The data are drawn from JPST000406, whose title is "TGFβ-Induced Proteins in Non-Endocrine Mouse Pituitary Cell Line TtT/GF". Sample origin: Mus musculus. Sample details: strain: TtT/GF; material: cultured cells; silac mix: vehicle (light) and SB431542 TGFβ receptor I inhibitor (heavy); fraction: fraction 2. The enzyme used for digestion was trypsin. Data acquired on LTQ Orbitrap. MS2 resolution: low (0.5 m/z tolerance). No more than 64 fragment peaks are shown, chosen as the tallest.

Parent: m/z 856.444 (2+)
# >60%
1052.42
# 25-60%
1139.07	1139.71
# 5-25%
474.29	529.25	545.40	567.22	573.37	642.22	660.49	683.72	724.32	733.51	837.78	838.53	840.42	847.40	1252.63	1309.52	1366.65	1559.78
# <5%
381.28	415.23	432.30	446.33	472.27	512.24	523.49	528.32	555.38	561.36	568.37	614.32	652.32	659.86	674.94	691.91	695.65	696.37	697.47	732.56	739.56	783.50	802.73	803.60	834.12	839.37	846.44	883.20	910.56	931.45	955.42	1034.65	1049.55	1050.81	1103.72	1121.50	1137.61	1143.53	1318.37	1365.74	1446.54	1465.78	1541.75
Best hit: VFVGGLSPDTSEEQIK(+6.02) (prob. 99%)
PTMs: a heavy SILAC label on K16; Cleavages seen: 11 of 15; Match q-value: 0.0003; Taxon: Mus musculus; Observed mass: 1710.873 Da; Order not fixed by the main ion series: V1-F2, P8-D9, T10-S11, E13-Q14
Marked peaks:
mz,ion
523.49,y4
652.32,y5
840.42,y7
1052.42,y9
1139.71,y10
1252.63,y11
1309.52,y12
1366.65,y13
1465.78,y14
733.51,y14²⁺
573.37,b6
660.49,b7
1446.54,b14
1559.78,b15
1121.50,y10-H2O
555.38,b6-H2O
642.22,b7-H2O
1541.75,b15-H2O
545.40,a6
847.40,precursor-H2O²⁺